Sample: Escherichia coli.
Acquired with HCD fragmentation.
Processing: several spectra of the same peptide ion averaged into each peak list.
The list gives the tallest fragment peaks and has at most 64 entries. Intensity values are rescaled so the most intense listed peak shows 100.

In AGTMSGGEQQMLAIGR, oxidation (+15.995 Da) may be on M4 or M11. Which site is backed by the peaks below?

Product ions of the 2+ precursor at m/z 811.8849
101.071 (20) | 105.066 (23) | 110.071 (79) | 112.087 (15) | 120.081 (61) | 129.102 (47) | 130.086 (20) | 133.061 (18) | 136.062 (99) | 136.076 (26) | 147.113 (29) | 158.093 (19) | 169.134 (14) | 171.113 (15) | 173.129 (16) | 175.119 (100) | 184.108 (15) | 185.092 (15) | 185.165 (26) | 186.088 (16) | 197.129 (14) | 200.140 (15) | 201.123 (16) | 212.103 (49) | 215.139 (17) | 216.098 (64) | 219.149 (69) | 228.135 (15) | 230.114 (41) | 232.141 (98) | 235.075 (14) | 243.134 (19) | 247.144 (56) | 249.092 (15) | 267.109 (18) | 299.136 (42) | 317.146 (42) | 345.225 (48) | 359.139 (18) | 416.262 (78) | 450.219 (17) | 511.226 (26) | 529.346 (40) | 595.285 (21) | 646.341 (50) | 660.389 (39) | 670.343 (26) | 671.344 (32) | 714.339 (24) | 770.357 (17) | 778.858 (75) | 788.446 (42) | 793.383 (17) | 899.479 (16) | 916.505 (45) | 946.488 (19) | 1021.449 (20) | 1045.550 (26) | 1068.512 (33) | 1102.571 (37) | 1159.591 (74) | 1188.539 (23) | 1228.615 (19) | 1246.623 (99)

It is M4, and not M11, that fits y_8 at 916.505, y_11 at 1159.591 and y_12 at 1246.623. Modified at M4: AGTM[Oxidation]SGGEQQMLAIGR.

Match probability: 99%
Fragment assignments:
ion	m/z
a_2	101.071
imm. R-17	112.087
y_1-17	158.093
internal IG	171.113
y_1	175.119
b_3-18	212.103
b_3	230.114
y_2	232.141
internal M[Oxidation]S	235.075
internal TM[Oxidation]	249.092
y_3	345.225
b_4-18	359.139
y_4	416.262
y_5	529.346
y_6	660.389
y_7	788.446
y_8-17	899.479
y_8	916.505
y_9	1045.550
y_10	1102.571
y_11	1159.591
y_12-18	1228.615
y_12	1246.623